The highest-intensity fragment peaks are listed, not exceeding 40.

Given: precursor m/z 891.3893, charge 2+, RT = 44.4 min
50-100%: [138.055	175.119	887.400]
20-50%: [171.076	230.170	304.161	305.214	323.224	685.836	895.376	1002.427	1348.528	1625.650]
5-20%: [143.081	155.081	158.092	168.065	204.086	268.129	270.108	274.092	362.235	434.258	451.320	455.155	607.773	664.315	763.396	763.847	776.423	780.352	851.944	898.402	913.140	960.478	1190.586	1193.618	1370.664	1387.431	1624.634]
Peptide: (+304.21)-EAC(+57.02)DDYRLC(+47.98)ER 90%
Mods: a TMTpro tag on the N-terminus, carbamidomethylation on C3 and trioxidation on C9
Monoisotopic mass: 1780.7681 Da
Bonds covered: 7 of 10
Protein match: Matrix Gla protein (MGP, P08493)
Protein's organism: Homo sapiens
Precursor neutral mass: 1780.764 Da
Residues whose order the peaks leave open: A2-D4, Y6-R7
Ion assignments:
- 158.09: y1-NH3
- 175.12: y1
- 304.16: y2
- 305.21: intact tag
- 434.26: b1
- 455.16: y3
- 607.77: b7++
- 664.32: b8++
- 780.35: b4
- 887.40: y6
- 895.38: b5
- 1002.43: y7
- 1348.53: y10

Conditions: The biological material was derived from Homo sapiens. The protease here was trypsin. Setup: Orbitrap Exploris 480, HCD.